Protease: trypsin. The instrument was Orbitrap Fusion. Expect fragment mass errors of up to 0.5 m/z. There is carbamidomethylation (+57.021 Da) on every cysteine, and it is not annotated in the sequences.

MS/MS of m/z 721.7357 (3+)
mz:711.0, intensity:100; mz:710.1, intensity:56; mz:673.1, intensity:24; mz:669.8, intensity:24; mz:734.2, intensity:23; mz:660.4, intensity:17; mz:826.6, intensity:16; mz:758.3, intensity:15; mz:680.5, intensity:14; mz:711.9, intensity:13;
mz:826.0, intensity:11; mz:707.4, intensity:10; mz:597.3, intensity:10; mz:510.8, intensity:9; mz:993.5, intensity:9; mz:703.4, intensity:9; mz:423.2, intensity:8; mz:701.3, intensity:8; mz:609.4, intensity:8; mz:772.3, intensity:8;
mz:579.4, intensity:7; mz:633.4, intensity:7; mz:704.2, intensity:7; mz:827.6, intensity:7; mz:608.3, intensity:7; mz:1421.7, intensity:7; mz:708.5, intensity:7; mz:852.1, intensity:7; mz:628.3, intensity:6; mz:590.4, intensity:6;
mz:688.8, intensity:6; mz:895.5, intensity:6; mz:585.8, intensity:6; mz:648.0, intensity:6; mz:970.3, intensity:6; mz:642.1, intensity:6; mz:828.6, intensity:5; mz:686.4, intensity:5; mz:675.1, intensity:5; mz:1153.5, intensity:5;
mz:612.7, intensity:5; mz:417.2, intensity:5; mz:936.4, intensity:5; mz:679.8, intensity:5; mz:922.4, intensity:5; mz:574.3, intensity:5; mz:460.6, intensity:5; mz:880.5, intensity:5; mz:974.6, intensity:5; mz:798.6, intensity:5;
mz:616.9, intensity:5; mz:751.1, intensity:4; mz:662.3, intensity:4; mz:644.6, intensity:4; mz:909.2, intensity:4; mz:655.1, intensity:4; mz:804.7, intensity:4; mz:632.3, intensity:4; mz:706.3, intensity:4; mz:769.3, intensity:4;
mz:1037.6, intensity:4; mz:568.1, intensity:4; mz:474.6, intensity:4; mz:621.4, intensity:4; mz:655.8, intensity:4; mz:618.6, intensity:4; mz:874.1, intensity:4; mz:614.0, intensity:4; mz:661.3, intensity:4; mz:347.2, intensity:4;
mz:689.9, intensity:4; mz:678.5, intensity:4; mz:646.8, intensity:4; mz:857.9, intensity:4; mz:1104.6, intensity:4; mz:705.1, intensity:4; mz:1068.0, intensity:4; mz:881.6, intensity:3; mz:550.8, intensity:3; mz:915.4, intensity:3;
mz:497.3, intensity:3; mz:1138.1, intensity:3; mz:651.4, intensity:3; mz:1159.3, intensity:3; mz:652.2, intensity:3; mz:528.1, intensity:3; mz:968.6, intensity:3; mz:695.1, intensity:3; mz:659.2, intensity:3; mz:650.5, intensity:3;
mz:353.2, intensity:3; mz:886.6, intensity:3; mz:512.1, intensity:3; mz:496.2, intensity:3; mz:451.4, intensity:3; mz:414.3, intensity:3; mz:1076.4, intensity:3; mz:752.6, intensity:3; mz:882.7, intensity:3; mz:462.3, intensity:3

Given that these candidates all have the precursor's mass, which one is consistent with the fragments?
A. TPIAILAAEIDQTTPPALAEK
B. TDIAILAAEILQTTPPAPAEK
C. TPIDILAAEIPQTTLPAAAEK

Best fit: A
Counting the matched b and y ions gives 14 for A, 5 for B and 4 for C.

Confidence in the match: 99%
Peak labels: y3 at 347.2, y6 at 628.3, y8 at 826.6, b5 at 496.2, b6 at 609.4, b7 at 680.5, b9 at 880.5, b10 at 993.5, b13^2 at 669.8, b13-H2O^2 at 660.4, b14-H2O^2 at 711.0, y7-H2O or y13^2 at 707.4, y8+i at 827.6